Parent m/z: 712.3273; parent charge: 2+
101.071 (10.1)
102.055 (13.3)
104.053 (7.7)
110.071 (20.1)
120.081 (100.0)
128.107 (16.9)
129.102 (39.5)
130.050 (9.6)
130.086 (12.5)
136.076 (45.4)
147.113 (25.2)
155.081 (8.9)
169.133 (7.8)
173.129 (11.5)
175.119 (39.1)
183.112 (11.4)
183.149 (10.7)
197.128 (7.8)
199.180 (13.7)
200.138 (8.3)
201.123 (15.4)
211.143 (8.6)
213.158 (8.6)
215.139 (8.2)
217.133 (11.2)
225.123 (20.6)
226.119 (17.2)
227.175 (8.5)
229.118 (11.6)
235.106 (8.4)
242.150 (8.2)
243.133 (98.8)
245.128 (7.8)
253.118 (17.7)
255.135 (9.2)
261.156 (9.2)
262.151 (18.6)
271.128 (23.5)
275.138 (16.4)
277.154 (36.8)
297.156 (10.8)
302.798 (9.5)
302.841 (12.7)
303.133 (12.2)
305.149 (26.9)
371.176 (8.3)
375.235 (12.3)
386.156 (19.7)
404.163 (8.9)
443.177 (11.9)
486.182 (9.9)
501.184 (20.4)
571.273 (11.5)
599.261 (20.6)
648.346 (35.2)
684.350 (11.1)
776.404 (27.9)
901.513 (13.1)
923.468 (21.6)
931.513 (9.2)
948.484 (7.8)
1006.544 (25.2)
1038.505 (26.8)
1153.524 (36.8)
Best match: [Acetyl]-DLDDFQSWLSR
Confidence: moderate, 75%
Alternatives: none close
Fragment matches: 175.119: y1 | 262.151: y2 | 375.235: y3 | 648.346: y5 | 776.404: y6 | 923.468: y7 | 1038.505: y8 | 1153.524: y9 | 271.128: b2 | 386.156: b3 | 501.184: b4 | 245.128: y2-NH3 | 253.118: b2-H2O | 130.050: a1 | 243.133: a2 | 173.129: internal LS-CO | 183.112: internal LS-H2O | 201.123: internal LS | 229.118: internal LD | 101.071: imm(Q) | 120.081: imm(F)

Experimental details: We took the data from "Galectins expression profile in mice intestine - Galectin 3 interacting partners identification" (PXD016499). Organism(s): Mus musculus. The digest was prepared with trypsin. Peptide fragmentation: HCD.